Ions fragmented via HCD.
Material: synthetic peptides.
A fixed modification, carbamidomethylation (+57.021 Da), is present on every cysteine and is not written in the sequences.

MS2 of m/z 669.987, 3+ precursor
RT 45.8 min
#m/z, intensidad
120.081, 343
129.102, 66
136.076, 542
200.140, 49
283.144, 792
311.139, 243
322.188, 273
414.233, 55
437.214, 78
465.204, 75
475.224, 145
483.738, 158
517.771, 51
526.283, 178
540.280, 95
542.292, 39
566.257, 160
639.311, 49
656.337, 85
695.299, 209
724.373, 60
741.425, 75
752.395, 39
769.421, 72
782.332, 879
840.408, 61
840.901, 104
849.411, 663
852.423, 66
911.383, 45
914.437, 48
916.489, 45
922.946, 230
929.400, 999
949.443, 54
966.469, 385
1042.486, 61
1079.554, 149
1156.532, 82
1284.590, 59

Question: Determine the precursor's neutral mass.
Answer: 2006.939 Da = 3 × (m/z − 1.00728).

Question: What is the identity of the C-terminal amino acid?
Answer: The residue is arginine (R).

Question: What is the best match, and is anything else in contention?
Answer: YFGDKIQNIFSEEDFR, near certain

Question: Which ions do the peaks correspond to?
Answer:
322.188 → y2
437.214 → y3
566.257 → y4
695.299 → y5
782.332 → y6
929.400 → y7
465.204 → y7++
1042.486 → y8
1156.532 → y9
1284.590 → y10
849.411 → y14++
922.946 → y15++
311.139 → b2
724.373 → b6
852.423 → b7
966.469 → b8
483.738 → b8++
1079.554 → b9
540.280 → b9++
911.383 → y7-H2O
840.408 → y14-H2O++
840.901 → y14-NH3++
914.437 → y15-NH3++
949.443 → b8-NH3
475.224 → b8-NH3++
283.144 → a2
414.233 → int. GDKI
120.081 → imm. F
136.076 → imm. Y

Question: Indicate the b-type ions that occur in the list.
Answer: b2, b6, b7, b8 and b9.